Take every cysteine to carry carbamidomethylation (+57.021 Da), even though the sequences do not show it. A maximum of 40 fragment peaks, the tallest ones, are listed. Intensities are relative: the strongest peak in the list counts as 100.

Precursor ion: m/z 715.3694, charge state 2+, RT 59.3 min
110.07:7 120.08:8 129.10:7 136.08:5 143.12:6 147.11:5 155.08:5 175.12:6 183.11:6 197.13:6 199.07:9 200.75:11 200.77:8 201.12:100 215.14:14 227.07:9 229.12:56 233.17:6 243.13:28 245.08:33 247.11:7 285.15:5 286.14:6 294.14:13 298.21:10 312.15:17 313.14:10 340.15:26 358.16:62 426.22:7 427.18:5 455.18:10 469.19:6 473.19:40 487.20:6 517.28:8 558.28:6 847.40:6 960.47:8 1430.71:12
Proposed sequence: AVDALLENSPWSK
Match confidence: fairly confident
PTMs: none
Calculated monoisotopic mass: 1428.7249 Da
Matched intensity: 8%
Neutral mass: 1428.724 Da
Ions assigned:
- 129.10: y1-H2O
- 143.12: a2
- 147.11: y1
- 286.14: b3
- 517.28: y4
- 847.40: y7
- 960.47: y8

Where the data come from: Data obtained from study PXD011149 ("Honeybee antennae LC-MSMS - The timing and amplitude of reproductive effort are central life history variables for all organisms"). The specimen is from Apis mellifera. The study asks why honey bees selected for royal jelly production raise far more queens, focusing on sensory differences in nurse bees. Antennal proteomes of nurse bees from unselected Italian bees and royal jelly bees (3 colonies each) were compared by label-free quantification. Protease for the digest: trypsin. Measurements were performed with Q Exactive as the instrument.